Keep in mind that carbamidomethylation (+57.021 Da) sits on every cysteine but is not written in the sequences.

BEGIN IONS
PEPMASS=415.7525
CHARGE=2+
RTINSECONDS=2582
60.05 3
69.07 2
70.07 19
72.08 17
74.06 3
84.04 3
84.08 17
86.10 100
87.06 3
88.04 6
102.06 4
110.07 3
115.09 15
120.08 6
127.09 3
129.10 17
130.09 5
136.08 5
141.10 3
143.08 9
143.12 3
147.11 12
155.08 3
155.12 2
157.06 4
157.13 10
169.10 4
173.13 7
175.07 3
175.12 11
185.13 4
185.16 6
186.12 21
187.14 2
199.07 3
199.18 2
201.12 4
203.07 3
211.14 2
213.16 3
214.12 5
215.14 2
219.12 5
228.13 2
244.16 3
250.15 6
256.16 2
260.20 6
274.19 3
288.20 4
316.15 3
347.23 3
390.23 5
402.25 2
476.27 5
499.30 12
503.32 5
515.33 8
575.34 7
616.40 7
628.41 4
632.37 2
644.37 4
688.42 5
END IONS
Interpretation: AALVESLK (confident, 99%)
Mass error: -0.6 ppm; Explained intensity: 58%; Measured neutral mass: 829.490 Da; Stretches of unproven order: none
Peak assignments:
imm. S: 60.05
imm. V: 72.08
imm. E-H2O: 84.04
imm. K-NH3: 84.08
imm. L/I: 86.10
imm. E: 102.06
a2: 115.09
y1-H2O: 129.10
y1-NH3: 130.09
b2: 143.08
y1: 147.11
internal AL-CO: 157.13
internal SL-CO: 173.13
internal AL: 185.13
internal LV-CO: 185.16
internal SL: 201.12
internal LV: 213.16
b3: 256.16
y2: 260.20
internal VES: 316.15
y3: 347.23
y4: 476.27
y5: 575.34
y6: 688.42

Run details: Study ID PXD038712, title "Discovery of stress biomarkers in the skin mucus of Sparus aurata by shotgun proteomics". Sample species: Sparus aurata. Conditions of this sample: material: skin mucus; treatment: repeated net-handling. The proteins had been digested by trypsin. Acquisition was done on Q Exactive.